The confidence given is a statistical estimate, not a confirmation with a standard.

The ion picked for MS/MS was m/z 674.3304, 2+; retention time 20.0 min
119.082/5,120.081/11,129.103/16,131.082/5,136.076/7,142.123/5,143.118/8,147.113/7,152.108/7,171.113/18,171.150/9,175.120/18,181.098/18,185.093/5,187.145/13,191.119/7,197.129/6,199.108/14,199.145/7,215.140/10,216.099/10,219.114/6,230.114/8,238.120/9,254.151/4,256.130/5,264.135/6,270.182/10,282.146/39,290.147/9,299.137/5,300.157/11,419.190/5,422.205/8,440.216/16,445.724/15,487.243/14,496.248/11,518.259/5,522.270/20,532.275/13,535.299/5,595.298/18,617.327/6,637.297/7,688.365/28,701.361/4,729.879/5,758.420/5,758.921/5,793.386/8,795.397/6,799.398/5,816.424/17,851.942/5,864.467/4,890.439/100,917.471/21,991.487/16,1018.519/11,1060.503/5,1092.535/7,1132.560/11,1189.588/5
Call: GTPTTPGVDSPYR (99%)
Molecular formula: C58H90N16O21
Calculated mass: 1346.6466 Da
Explained intensity: 46%
Bond coverage: 8 of 12
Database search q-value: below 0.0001
Residues the ladder does not order: G1-T2, G7-V8, S10-Y12
Matched peaks: 131.082: a2; 136.076: Imm-Y; 175.120: y1; 238.120: b3-H2O; 254.151: internal PGV; 256.130: b3; 282.146: internal TPT-H2O; 300.157: internal TPT; 440.216: b5-H2O; 445.724: y8++; 487.243: y9-H2O++; 496.248: y9++; 522.270: y4; 595.298: y11++; 637.297: y5; 793.386: y7; 890.439: y8; 991.487: y9; 1092.535: y10; 1189.588: y11
Probably mixed in: LTNTTQGVLEDR (2+, m/z 673.85): 215.140: b2; 290.147: y2; 419.190: y3; 532.275: y4; 688.365: y6; 816.424: y7; 917.471: y8; 1018.519: y9; 1132.560: y10

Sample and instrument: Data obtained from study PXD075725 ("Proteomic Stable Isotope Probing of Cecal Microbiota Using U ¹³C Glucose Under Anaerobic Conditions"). Sample conditions: organism: mouse cecal microbiota; treatment: 100% U-13C glucose labelling; medium: deoxygenated M9 medium with 0.3 g/L sodium thioglycolate; setting: anaerobic incubation. The proteins underwent trypsin digestion. Instrument and fragmentation method: Orbitrap Fusion Lumos, HCD.